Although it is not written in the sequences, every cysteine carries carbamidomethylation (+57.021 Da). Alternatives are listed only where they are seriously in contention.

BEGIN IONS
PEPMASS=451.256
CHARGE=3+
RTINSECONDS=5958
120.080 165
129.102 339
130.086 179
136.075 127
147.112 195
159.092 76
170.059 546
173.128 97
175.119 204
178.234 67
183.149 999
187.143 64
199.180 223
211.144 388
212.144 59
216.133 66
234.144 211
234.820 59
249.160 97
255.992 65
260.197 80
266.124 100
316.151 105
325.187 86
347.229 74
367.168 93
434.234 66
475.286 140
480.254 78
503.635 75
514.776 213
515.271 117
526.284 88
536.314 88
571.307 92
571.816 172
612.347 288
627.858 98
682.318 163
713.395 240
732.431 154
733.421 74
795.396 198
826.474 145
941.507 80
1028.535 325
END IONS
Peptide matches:
  PLLSDLTHQISK (very strong, 99%)
Monoisotopic mass: 1350.7507 Da
Explained intensity: 58%
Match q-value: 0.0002
Protein: Peroxiredoxin-4 (PRDX4, Q13162)
Position in protein: 175-186
Organism: Homo sapiens
Neutral mass: 1350.746 Da
Order taken from the database: none
What each peak is:
mz,ion
129.102,y1-H2O
130.086,y1-NH3
147.112,y1
183.149,a2
211.144,b2
216.133,y2-H2O
234.144,y2
266.124,HQ internal
316.151,LSD internal
347.229,y3
475.286,y4
480.254,LTHQ internal
514.776,y9(2+)
526.284,b5
571.307,y10(2+)
612.347,y5
627.858,y11(2+)
713.395,y6
826.474,y7
941.507,y8
1028.535,y9

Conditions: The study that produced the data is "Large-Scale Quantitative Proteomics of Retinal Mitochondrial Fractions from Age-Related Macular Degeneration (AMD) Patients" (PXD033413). Material from Homo sapiens was analysed. Experimental condition: material: retinal pigment epithelium, organelle-enriched fraction; clinical group: no AMD (Minnesota Grading System stage 1). The protease here was trypsin. Measured on Orbitrap Fusion Lumos.